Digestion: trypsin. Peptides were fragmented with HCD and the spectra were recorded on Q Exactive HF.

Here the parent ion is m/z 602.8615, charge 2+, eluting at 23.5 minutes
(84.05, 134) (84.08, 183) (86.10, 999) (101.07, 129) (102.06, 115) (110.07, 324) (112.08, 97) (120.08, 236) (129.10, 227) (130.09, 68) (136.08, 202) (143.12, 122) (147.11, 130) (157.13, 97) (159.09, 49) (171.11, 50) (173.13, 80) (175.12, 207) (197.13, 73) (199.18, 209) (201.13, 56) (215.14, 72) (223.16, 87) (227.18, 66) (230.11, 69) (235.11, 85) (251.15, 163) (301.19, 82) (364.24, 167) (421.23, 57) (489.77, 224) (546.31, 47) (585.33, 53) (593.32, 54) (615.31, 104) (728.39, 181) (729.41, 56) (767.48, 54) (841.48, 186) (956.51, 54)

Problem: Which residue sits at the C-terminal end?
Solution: Lysine (K)

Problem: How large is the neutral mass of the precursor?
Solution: The calculation (m/z − 1.00728) × 2 returns 1203.708 Da.

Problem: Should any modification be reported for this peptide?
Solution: None to report.

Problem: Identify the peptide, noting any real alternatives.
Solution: ILHLLGQEGPK
Confidence in the match: 99%

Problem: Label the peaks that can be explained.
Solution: {"84.05": "imm E-H2O", "84.08": "imm K-NH3", "86.10": "imm L/I", "101.07": "imm Q", "102.06": "imm E", "110.07": "imm H", "129.10": "y1-H2O+", "130.09": "y1-NH3+", "143.12": "int LG-CO", "147.11": "y1+", "171.11": "int LG", "199.18": "a2+", "223.16": "int LH-CO", "227.18": "b2+", "251.15": "int LH", "301.19": "y3+", "364.24": "b3+", "489.77": "y9++", "546.31": "y10++", "615.31": "y6+", "728.39": "y7+", "841.48": "y8+"}

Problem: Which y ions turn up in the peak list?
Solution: y1, y3, y6, y7, y8, y9 and y10.

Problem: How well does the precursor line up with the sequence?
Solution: The computed m/z is 602.8561; the error is therefore +9.0 ppm.

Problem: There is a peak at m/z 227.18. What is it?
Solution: Peak at m/z 227.18, assigned b2+: the first 2 residues (IL), charge 1+.